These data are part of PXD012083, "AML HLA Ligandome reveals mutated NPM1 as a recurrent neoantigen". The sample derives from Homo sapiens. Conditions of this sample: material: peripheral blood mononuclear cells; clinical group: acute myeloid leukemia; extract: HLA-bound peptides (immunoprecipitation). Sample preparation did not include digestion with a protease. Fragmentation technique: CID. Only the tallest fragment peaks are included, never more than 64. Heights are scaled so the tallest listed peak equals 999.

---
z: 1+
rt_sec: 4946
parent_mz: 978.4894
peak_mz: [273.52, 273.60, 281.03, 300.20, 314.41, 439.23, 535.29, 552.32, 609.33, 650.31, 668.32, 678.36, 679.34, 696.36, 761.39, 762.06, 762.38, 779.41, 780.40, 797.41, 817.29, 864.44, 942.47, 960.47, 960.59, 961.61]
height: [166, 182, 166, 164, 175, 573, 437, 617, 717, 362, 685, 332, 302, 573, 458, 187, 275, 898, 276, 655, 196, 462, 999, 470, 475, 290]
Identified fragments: 668.32 (y(6)), 864.44 (y(8) +PV), 439.23 (b(4)), 552.32 (b(5) +L), 609.33 (b(6) +G), 696.36 (b(7) +S), 797.41 (b(8) +T), 650.31 (y(6)-H2O), 535.29 (b(5)-NH3), 678.36 (b(7)-H2O), 679.34 (b(7)-NH3), 779.41 (b(8)-H2O), 780.40 (b(8)-NH3), 960.47 (p-H2O)
Proposed peptide: NPVQLGSTY
Probability correct: 99%
Elemental formula: C43H67N11O15 | Mass error: +0.3 ppm | Bonds covered: 7 of 8 | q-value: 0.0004